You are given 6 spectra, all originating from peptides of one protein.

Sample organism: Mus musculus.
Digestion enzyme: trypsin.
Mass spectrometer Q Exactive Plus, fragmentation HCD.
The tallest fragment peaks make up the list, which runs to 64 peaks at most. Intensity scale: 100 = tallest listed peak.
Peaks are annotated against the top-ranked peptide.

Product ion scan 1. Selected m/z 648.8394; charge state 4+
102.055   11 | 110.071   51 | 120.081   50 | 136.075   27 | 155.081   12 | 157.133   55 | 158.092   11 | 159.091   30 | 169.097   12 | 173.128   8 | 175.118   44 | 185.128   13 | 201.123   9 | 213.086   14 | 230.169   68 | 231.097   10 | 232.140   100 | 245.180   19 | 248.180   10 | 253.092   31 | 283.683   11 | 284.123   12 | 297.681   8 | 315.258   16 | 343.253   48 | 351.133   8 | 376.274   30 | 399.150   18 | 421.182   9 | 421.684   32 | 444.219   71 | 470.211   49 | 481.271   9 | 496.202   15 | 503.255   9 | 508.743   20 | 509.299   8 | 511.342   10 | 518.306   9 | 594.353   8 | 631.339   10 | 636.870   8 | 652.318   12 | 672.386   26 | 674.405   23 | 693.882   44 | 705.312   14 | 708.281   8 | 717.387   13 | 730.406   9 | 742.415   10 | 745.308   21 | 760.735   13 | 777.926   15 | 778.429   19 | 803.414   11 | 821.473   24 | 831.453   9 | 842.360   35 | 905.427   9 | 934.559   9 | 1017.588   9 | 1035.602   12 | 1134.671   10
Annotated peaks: 102.055 imm E, 110.071 imm H, 120.081 imm F, 136.075 imm Y, 155.081 PG internal, 158.092 y1-NH3, 169.097 PA internal, 173.128 TV-CO internal, 175.118 y1, 201.123 TV internal, 213.086 DP internal, 230.169 intact tag, 232.140 y2, 253.092 HD internal, 284.123 DPA internal, 315.258 a1, 343.253 b1, 399.150 PGED internal, 421.182 HDPA internal, 421.684 y8^2, 444.219 y4, 470.211 y9^2, 496.202 PPGED internal, 511.342 b3, 674.405 b4, 693.882 b10^2, 742.415 b11^2, 745.308 y7, 777.926 b12^2, 778.429 b12^2 iso1, 821.473 b5, 842.360 y8, 934.559 b6, 1017.588 b7-H2O, 1035.602 b7, 1134.671 b8
Possible peptides:
- (+229.16)-IPAYFITVHDPAVPPGEDPDGR | 0.90

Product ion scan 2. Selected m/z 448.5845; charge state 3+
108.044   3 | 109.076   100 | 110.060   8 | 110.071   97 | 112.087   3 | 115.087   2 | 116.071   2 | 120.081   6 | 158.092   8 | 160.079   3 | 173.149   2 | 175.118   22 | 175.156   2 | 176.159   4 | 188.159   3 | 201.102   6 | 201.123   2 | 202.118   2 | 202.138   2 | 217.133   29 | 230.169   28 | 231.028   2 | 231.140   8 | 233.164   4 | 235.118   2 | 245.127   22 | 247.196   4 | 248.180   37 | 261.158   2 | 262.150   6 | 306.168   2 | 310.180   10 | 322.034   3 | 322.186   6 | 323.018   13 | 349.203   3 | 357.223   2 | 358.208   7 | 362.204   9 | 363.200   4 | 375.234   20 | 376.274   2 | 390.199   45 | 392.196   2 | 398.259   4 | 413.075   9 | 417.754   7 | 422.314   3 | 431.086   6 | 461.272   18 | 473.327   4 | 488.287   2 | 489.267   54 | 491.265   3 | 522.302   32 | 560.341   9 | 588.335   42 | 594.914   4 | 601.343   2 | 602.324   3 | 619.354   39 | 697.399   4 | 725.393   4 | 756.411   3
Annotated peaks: 110.071 imm H, 112.087 imm R-NH3, 120.081 imm F, 158.092 y1-NH3, 175.118 y1, 201.123 LS internal, 217.133 PF-CO internal, 230.169 intact tag, 233.164 FL-CO internal, 235.118 HP internal, 245.127 PF internal, 261.158 FL internal, 262.150 y2, 310.180 y5^2, 357.223 y3-H2O, 358.208 y3-NH3, 362.204 a1, 363.200 b4^2, 375.234 y3, 390.199 b1, 461.272 a2, 489.267 b2, 522.302 y4, 560.341 a3, 588.335 b3, 601.343 y5-H2O, 602.324 y5-NH3, 619.354 y5, 697.399 a4, 725.393 b4, 756.411 y6
Possible peptides:
- (+229.16)-C(+57.02)VVHPFLSR | 0.99

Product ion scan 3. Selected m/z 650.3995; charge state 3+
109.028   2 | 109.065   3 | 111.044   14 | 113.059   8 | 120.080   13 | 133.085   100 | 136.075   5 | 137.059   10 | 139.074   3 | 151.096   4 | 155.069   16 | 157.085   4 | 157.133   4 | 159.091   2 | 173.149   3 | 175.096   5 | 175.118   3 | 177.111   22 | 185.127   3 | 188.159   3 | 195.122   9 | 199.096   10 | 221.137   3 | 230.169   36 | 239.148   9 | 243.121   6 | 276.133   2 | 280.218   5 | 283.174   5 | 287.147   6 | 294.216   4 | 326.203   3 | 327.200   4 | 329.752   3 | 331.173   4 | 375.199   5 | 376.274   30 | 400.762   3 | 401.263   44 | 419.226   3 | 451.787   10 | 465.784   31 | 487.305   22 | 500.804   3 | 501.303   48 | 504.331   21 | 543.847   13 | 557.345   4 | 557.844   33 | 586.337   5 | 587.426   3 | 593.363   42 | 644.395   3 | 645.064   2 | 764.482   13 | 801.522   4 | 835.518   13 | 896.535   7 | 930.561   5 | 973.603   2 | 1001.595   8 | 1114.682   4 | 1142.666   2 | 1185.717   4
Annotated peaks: 120.080 imm F, 157.133 AI-CO internal, 185.127 AI internal, 230.169 intact tag, 276.133 FQ internal, 294.216 b1^2, 326.203 y3^2, 376.274 y1, 401.263 b3^2, 465.784 b4^2, 487.305 y2-NH3, 501.303 b5^2, 504.331 y2, 557.844 b6^2, 587.426 b1, 593.363 b7^2, 644.395 precursor-H2O^3, 764.482 y4, 801.522 b3, 835.518 y5, 930.561 b4, 973.603 a5, 1001.595 b5, 1114.682 b6, 1185.717 b7
Possible peptides:
- (+229.16)-K(+229.16)VDEAIALFQK(+229.16) | 0.90

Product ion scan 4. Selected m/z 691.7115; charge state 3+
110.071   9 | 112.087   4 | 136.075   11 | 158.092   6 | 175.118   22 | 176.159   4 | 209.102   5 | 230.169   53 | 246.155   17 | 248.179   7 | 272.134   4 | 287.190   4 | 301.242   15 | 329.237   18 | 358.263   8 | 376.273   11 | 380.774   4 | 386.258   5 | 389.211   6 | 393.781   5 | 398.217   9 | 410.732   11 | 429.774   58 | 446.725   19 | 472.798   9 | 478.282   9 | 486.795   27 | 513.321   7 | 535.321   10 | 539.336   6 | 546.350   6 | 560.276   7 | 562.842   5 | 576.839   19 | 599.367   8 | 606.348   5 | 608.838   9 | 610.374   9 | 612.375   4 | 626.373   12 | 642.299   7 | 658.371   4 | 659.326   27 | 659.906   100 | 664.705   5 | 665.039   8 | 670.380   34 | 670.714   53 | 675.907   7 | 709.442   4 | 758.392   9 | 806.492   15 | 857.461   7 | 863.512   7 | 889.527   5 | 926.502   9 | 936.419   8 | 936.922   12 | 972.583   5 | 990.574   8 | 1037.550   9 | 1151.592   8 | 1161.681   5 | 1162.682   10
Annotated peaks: 112.087 imm R-NH3, 158.092 y1-NH3, 175.118 y1, 230.169 intact tag, 272.134 y2-NH3, 287.190 b1, 358.263 a2, 386.258 b2, 429.774 b4^2, 478.282 b5-NH3^2, 486.795 b5^2, 535.321 b6^2, 608.838 b7^2, 642.299 y5-NH3, 658.371 b8^2, 659.326 y5, 670.380 precursor-CH4SO^3, 670.714 precursor-CH4SO^3 iso1, 758.392 y6, 857.461 y7, 972.583 b5, 1037.550 y9-CH4SO, 1151.592 y10-CH4SO
Possible peptides:
- (+229.16)-GVK(+229.16)DNPM(+15.99)VVPLC(+57.02)NR | 0.99

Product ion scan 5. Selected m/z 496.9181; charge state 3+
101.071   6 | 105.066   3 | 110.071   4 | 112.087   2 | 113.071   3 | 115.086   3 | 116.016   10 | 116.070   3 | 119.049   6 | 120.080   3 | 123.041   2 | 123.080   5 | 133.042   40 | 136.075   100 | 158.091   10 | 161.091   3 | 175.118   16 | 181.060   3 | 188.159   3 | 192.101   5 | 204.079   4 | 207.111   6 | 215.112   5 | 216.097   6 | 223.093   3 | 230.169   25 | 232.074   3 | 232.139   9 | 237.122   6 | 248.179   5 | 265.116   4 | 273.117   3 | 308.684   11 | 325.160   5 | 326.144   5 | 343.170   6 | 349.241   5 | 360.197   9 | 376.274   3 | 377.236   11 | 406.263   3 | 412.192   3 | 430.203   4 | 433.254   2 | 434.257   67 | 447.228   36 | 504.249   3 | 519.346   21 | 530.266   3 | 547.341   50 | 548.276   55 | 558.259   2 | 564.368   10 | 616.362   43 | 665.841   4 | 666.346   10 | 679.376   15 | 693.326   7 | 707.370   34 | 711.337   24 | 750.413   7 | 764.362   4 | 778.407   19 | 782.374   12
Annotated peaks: 101.071 imm Q, 112.087 imm R-NH3, 120.080 imm F, 133.042 imm C(cam), 136.075 imm Y, 158.091 y1-NH3, 175.118 y1, 204.079 C(+57.02)A-CO internal, 215.112 y2-NH3, 216.097 SQ internal, 230.169 intact tag, 232.074 C(+57.02)A internal, 232.139 y2, 237.122 YT-CO internal, 265.116 YT internal, 273.117 SQG internal, 343.170 y3-NH3, 349.241 a1, 360.197 y3, 377.236 b1, 406.263 a2, 430.203 y4-NH3, 434.257 b2, 447.228 y4, 519.346 a3, 530.266 y5-H2O, 547.341 b3, 548.276 y5, 679.376 a4, 693.326 y6-H2O, 707.370 b4, 711.337 y6, 750.413 a5, 764.362 y7-H2O, 778.407 b5, 782.374 y7
Possible peptides:
- (+229.16)-FGLC(+57.02)AYTSQGR | 0.99

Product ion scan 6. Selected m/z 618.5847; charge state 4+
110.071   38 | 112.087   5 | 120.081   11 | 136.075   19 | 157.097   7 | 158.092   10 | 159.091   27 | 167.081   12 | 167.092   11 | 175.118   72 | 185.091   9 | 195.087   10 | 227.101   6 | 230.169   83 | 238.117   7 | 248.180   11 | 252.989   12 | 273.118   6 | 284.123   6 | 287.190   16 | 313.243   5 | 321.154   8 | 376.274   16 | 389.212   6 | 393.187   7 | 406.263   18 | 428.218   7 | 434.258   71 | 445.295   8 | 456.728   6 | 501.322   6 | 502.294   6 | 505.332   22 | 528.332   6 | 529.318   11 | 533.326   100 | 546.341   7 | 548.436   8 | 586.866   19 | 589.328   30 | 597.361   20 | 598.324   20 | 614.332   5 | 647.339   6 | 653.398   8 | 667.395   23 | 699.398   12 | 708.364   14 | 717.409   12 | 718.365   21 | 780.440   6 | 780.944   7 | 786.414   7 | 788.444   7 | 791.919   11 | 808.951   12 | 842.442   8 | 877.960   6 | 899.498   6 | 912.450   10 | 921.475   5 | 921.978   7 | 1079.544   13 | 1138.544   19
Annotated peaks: 110.071 imm H, 112.087 imm R-NH3, 120.081 imm F, 157.097 PS-CO internal, 158.092 y1-NH3, 167.081 PS-H2O internal, 167.092 GH-CO internal, 175.118 y1, 185.091 PS internal, 195.087 GH internal, 227.101 PE internal, 230.169 intact tag, 273.118 y2-NH3, 284.123 PEG internal, 287.190 b1, 389.212 y3, 406.263 a2, 428.218 y7^2, 434.258 b2, 445.295 SK(+229.16) internal, 456.728 y8^2, 502.294 y4, 505.332 a3, 528.332 TSK(+229.16)-H2O internal, 533.326 b3, 546.341 TSK(+229.16) internal, 589.328 y5, 614.332 precursor-NH3^4, 667.395 b9^2, 699.398 b5-H2O, 717.409 b5, 718.365 y6, 780.440 b11^2, 780.944 b11^2 iso1, 788.444 b6, 791.919 y12^2, 808.951 b12^2, 842.442 y13^2, 877.960 y14^2, 912.450 y8, 921.475 y15^2, 921.978 y15^2 iso1, 1138.544 y10
Possible peptides:
- (+229.16)-GFVPSATSK(+229.16)PEGHESLVDR | 0.99

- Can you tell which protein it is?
  Valine--tRNA ligase (Vars1, Q9Z1Q9).

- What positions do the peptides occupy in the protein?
  CVVHPFLSR (562-570), GVKDNPMVVPLCNR (651-664), IPAYFITVHDPAVPPGEDPDGR (730-751), FGLCAYTSQGR (923-933), GFVPSATSKPEGHESLVDR (966-984), KVDEAIALFQK (1251-1261).

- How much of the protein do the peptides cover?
  7% of the protein: 86 of 1263 residues.